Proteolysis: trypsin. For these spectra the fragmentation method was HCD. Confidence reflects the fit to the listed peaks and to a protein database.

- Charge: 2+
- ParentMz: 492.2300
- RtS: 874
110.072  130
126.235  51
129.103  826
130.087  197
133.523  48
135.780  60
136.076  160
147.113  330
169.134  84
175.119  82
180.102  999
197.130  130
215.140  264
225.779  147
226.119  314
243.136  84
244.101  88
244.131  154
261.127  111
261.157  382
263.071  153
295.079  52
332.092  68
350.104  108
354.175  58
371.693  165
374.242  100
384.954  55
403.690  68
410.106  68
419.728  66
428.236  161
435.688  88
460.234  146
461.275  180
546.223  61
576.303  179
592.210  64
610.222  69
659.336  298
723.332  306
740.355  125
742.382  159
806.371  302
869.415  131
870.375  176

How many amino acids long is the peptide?
Number of residues: 8.

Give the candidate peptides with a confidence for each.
{"LM[Oxidation]M[Oxidation]DSINK": "near certain"}

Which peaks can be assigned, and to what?
y1-H2O (129.10) | y2 (261.16) | y1 (147.11) | y6 (723.33) | y7-CH4SO (806.37) | y6-CH4SO (659.34) | y1-NH3 (130.09) | y4 (461.28) | y5 (576.30) | y7 (870.38) | y2-NH3 (244.13) | prec-CH4SO 2+ (460.23) | b2-CH4SO (197.13) | b2 (261.13) | int. M[Oxidation]DS (350.10) | y3 (374.24) | y7 2+ (435.69) | b5 (610.22) | y7-CH4SO 2+ (403.69) | int. M[Oxidation]M[Oxidation]D (410.11) | int. M[Oxidation]DS-H2O (332.09) | b5-H2O (592.21) | b5-CH4SO (546.22)

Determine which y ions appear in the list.
y1, y2, y3, y4, y5, y6 and y7.

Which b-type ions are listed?
b2 and b5.

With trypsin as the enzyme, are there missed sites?
None present.

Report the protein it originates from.
Glutamate decarboxylase (LOC123095925, W5DRS3), residues 77 to 84; number of other genes with the same peptide: 2.